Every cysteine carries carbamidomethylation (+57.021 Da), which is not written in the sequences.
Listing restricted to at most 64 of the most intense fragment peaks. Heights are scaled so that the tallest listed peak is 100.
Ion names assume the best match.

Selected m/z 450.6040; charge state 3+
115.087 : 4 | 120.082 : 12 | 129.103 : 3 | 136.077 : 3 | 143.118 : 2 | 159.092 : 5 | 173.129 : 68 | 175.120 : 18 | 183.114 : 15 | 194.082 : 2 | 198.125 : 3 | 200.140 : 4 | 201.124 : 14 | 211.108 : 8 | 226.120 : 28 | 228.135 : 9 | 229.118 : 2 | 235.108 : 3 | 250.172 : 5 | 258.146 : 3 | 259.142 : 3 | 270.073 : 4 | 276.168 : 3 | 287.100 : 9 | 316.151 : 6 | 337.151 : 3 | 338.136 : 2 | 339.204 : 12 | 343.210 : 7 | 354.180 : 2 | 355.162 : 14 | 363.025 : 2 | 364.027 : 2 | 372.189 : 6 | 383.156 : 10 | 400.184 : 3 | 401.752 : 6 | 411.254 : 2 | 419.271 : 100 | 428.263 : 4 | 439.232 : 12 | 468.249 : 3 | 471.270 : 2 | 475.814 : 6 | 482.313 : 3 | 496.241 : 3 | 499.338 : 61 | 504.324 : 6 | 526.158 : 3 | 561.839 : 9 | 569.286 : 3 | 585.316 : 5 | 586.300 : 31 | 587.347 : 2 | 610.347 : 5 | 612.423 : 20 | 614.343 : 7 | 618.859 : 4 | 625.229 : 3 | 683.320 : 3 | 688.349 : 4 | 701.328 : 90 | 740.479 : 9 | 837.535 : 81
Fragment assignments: 175.120 (y1), 198.125 (internal PQ-CO), 200.140 (a2), 211.108 (b2-NH3), 226.120 (internal PQ), 228.135 (b2), 250.172 (y4^2), 287.100 (internal NN(+0.98)G), 339.204 (internal IPQ), 372.189 (a4), 383.156 (b4-NH3), 400.184 (b4), 419.271 (y7^2), 475.814 (y8^2), 482.313 (y4-NH3), 496.241 (b5-NH3), 499.338 (y4), 504.324 (y9^2), 561.839 (y10^2), 610.347 (y11-NH3^2), 612.423 (y5), 618.859 (y11^2), 740.479 (y6), 837.535 (y7)
Likeliest peptide: LNN(+0.98)GIPQIPVKR (confident, 99%)
PTMs: deamidation on N3
Precursor mass error: +5.5 ppm
Bond coverage: 9 of 11
From protein: 3'-5' RNA helicase YTHDC2 (YTHDC2, Q9H6S0)
Order not shown by the fragments: P9-K11

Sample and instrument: In terms of species, the sample is from Homo sapiens. Cleavage enzyme: trypsin. The fragments were produced by HCD.